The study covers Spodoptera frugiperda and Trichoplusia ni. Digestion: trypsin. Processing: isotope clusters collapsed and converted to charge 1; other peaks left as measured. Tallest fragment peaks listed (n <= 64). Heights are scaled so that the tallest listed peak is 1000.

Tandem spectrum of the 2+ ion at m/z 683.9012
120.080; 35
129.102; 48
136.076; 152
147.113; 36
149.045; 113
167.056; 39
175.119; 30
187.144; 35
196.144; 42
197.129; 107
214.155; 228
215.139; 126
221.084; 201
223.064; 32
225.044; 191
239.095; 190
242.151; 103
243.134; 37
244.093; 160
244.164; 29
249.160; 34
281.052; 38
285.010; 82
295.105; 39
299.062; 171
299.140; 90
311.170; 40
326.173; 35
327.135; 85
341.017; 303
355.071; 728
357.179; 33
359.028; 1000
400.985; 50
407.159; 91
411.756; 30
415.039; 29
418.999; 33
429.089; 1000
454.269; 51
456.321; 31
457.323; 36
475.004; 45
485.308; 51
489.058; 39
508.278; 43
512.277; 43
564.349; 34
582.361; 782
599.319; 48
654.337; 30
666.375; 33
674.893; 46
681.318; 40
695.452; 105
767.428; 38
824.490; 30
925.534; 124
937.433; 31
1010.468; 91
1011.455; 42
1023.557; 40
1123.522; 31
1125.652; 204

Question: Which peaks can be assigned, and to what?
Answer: y(1) (147.113) | y(4) (485.308) | y(5) (582.361) | y(6) (695.452) | y(7) (824.490) | y(8) (925.534) | y(10) (1125.652) | b(2) (242.151) | y(1)-H2O (129.102) | y(8)-H2O++ (454.269) | b(3)-H2O (311.170) | b(7)-H2O (767.428) | a(2) (214.155) | precursor-H2O++ (674.893)

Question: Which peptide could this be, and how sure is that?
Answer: QISLTELPPLQK
Match probability: 99%

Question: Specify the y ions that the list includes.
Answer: y1, y4, y5, y6, y7, y8 and y10.

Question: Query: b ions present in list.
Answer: b2.

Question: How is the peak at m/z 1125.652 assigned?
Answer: The peak at m/z 1125.652 is the ion y(10), which here means the last 10 residues (SLTELPPLQK), charge 1+.